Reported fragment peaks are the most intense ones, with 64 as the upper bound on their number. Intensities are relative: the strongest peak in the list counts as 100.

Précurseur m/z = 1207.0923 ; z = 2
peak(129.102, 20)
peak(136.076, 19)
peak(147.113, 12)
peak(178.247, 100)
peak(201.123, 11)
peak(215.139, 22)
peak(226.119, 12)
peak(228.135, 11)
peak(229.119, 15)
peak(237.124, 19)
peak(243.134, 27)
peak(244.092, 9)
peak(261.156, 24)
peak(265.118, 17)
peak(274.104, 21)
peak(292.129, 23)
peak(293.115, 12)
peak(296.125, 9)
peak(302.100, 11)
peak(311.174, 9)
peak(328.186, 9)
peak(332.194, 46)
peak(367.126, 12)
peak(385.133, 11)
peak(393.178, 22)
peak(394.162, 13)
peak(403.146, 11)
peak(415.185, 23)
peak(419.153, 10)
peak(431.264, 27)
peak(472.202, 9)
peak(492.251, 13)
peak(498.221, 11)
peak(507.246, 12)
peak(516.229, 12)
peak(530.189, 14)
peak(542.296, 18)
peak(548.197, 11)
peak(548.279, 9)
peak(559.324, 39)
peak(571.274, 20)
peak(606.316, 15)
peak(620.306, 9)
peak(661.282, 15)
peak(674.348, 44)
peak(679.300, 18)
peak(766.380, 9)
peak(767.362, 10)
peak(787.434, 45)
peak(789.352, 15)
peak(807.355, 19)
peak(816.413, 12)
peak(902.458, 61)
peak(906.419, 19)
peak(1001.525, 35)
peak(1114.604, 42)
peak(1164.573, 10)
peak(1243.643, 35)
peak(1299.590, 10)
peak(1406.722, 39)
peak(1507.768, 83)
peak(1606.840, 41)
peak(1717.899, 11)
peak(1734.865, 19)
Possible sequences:
  LEGDTYQVTYELVDLDQVANK (99%)
Modifications: none
Calculated monoisotopic mass: 2412.1697 Da
Error: +0.2 ppm
Intensity explained: 78%
Bond coverage: 18 of 20
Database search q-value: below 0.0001
From protein: Pyrophosphate--fructose 6-phosphate 1-phosphotransferase (pfp, Q2RJ41)
Position in protein: 334-354
Order taken from the database: L1-E2, G3-D4
Assignments: 129.102 y1-H2O, 136.076 Y immonium, 147.113 y1, 201.123 internal VT, 215.139 a2, 228.135 internal QV, 229.119 internal DL, 237.124 internal TY-CO, 243.134 b2, 244.092 internal DQ, 261.156 y2, 265.118 internal TY, 274.104 internal GDT, 292.129 internal YQ, 293.115 internal YE, 302.100 internal EGD, 328.186 internal LVD, 332.194 y3, 393.178 internal TYQ, 394.162 internal TYE, 403.146 internal EGDT, 415.185 b4, 431.264 y4, 472.202 internal DLDQ, 498.221 b5-H2O, 507.246 internal TYEL, 516.229 b5, 542.296 y5-NH3, 559.324 y5, 661.282 b6-H2O, 674.348 y6, 679.300 b6, 787.434 y7, 789.352 b7-H2O, 807.355 b7, 902.458 y8, 906.419 b8, 1001.525 y9, 1114.604 y10, 1243.643 y11, 1299.590 b11, 1406.722 y12, 1507.768 y13, 1606.840 y14, 1734.865 y15

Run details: Species sampled: Moorella thermoacetica ATCC 39073. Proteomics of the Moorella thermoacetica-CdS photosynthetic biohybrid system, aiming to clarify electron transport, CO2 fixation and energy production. Experimental condition: strain: ATCC 39073. Digest: trypsin. Recorded with HCD fragmentation (instrument: Orbitrap Fusion Lumos).